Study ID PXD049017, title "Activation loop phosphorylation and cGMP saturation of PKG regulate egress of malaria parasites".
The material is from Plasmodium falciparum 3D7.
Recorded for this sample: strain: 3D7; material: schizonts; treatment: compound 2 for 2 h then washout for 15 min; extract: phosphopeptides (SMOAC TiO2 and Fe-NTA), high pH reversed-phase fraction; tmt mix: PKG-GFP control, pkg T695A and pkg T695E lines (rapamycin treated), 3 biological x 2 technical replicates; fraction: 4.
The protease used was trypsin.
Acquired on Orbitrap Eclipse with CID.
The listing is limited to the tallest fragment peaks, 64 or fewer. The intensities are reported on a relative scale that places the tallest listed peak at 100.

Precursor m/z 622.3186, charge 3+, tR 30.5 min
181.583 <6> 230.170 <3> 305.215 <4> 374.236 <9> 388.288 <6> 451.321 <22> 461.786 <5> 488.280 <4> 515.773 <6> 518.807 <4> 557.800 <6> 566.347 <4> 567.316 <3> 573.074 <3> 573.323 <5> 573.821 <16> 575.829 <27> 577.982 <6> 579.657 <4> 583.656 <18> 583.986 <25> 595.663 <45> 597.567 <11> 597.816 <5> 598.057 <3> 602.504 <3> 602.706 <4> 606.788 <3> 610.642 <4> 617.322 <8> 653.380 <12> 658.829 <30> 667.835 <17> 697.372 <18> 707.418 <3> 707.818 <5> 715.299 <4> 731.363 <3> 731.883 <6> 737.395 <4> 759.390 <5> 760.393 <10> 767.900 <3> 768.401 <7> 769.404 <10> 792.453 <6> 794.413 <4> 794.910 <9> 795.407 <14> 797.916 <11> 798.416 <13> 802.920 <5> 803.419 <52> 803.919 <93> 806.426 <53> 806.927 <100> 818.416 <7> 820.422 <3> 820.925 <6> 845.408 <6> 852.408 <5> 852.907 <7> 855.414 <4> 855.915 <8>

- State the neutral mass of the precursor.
  Take the m/z, subtract 1.00728, multiply what remains by 3, and you get 1863.934 Da.

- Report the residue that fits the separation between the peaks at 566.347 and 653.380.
  The match is serine (S): gap 87.033, residue mass 87.032.

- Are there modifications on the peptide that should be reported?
  The answer is yes: a TMTpro tag on the N-terminus, phosphorylation on S1 and a TMTpro tag on K10.

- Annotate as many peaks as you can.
  b9-H3PO4++ at 658.829, y7++ at 575.829, y1 at 451.321, y9++ at 697.372, y3 at 653.380, b3-H3PO4 at 617.322, y4-NH3 at 792.453, b7-H3PO4++ at 557.800, b5-H3PO4 at 845.408, y5++ at 461.786, b9++ at 707.818, b2-H3PO4 at 488.280, y2 at 566.347, b3 at 715.299, y6++ at 518.807, whole tag at 305.215, y7-NH3++ at 567.316, b4-H3PO4 at 731.363, b7++ at 606.788

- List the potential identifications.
  (tmtpro)-S(ph)NENNIRSDK(tmtpro) [99%]

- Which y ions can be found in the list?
  y1, y2, y3, y5, y6, y7 and y9.

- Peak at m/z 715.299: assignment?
  The ion observed at m/z 715.299 is b3. It represents the first 3 residues (SNE), charge 1+.

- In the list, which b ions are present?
  b3, b7 and b9.